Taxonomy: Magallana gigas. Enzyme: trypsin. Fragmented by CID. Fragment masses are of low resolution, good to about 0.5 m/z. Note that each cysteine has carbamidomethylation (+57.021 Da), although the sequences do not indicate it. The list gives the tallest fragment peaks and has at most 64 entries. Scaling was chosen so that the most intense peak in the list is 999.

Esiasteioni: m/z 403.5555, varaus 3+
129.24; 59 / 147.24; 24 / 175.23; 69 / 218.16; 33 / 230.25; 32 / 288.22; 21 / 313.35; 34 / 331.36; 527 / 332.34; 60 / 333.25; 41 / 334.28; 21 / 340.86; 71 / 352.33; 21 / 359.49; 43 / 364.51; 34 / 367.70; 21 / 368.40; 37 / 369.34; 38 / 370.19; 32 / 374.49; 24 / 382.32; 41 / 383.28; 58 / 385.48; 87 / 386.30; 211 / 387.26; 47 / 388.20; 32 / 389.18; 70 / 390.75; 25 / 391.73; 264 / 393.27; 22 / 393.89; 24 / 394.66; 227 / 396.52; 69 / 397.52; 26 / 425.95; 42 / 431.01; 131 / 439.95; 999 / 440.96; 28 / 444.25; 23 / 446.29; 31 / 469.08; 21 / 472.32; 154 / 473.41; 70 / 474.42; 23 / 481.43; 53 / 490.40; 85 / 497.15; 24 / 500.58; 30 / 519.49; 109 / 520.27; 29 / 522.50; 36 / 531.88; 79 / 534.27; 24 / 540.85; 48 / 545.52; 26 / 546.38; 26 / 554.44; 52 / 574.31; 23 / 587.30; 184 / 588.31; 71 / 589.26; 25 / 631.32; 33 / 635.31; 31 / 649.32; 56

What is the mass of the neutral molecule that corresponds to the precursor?
1207.645 Da, where the mass equals 3 times (m/z − 1.00728).

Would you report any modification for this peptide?
Nope.

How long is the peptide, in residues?
The peptide is 10 residues long.

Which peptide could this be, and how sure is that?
{"TKEYLKDPSK": 0.99}

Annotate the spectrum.
331.36 -> y3, 446.29 -> y4, 574.31 -> y5, 490.40 -> y8 2+, 635.31 -> b5, 439.95 -> b7 2+, 431.01 -> b7-H2O 2+

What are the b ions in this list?
b5 and b7.

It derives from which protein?
60S acidic ribosomal protein P0 (CGI_10010682, K1QWX2), residues 265 to 274 (other genes whose proteins hold it: 1).

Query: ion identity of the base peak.
m/z: 439.95 | Ion: b7 2+ | Description: the first 7 residues (TKEYLKD), charge 2+